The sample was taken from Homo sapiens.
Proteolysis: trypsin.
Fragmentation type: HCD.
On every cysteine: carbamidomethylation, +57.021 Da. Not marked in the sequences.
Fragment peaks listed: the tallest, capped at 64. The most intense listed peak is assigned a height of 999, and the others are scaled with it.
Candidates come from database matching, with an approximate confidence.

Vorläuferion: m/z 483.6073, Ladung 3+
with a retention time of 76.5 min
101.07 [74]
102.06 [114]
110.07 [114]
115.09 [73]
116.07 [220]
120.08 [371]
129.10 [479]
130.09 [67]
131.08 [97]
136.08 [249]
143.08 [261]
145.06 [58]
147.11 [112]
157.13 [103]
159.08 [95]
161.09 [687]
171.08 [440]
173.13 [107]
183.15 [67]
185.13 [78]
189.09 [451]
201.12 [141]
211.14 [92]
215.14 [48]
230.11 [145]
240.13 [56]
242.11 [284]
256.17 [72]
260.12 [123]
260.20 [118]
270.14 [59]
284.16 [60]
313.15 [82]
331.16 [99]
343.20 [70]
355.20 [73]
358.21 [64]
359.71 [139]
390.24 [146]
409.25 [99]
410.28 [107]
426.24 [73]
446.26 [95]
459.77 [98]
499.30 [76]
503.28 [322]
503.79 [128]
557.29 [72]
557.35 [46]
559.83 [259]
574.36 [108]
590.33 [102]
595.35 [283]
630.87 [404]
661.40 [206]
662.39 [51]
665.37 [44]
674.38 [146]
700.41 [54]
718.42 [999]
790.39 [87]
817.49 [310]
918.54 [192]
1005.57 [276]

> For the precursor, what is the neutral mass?
The value is 1447.800 Da, the product of (m/z − 1.00728) and 3.

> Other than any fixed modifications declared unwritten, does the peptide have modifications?
The answer is no.

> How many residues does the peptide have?
A total of 15 residues.

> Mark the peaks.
[(147.11, "y1"), (390.24, "y3"), (574.36, "y5"), (661.40, "y6"), (718.42, "y7"), (359.71, "y7^2+"), (817.49, "y8"), (409.25, "y8^2+"), (918.54, "y9"), (459.77, "y9^2+"), (1005.57, "y10"), (559.83, "y11^2+"), (595.35, "y12^2+"), (630.87, "y13^2+"), (674.38, "y14^2+"), (189.09, "b2"), (260.12, "b3"), (331.16, "b4"), (129.10, "y1-H2O"), (130.09, "y1-NH3"), (700.41, "y7-H2O"), (665.37, "y14-H2O^2+"), (171.08, "b2-H2O"), (242.11, "b3-H2O"), (313.15, "b4-H2O"), (426.24, "b5-H2O"), (161.09, "a2"), (115.09, "internal AA-CO"), (131.08, "internal SA-CO"), (143.08, "internal AA"), (145.06, "internal GS"), (157.13, "internal AL-CO"), (159.08, "internal SA"), (173.13, "internal LS-CO"), (185.13, "internal AL"), (201.12, "internal LS"), (230.11, "internal SAA"), (256.17, "internal AAL"), (343.20, "internal SAAL")]

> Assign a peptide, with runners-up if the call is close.
TSAALSTVGSAISRK
Est. probability: 99%
Lower-ranked matches: n/a

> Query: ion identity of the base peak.
The m/z 718.42 peak is y7, meaning the last 7 residues (GSAISRK), charge 1+.

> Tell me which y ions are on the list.
y1, y3, y5, y6, y7, y8, y9, y10, y11, y12, y13 and y14.